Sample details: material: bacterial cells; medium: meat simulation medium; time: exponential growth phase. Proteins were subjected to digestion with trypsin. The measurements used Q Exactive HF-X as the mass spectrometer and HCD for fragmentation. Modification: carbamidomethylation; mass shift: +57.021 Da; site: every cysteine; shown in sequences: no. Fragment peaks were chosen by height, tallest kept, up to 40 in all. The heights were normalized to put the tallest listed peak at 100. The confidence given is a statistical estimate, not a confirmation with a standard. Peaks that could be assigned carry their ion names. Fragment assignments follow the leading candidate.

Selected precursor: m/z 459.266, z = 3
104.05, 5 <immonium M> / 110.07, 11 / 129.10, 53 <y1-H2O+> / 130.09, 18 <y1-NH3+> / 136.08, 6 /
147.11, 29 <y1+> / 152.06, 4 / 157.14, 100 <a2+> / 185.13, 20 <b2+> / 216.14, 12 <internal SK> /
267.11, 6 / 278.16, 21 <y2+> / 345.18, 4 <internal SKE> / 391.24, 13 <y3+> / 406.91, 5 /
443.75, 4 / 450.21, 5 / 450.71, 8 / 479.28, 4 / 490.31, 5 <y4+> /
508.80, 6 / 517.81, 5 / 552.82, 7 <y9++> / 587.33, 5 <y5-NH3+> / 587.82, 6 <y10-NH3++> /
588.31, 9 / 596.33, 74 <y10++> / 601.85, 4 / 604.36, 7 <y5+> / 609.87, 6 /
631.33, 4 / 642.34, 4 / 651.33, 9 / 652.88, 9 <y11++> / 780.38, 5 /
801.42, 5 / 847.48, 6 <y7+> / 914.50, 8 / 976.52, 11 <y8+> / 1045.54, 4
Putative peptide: AISKEDKNVIMK, firm, 99%
Modified residues: none; Chemical formula: C59H106N16O19S; Calculated mass: 1374.7541 Da; Bond coverage: 10 of 11; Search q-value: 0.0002; Protein match: Small ribosomal subunit protein uS15 (rpsO, A0A2R8A0S9); Species: Carnobacterium divergens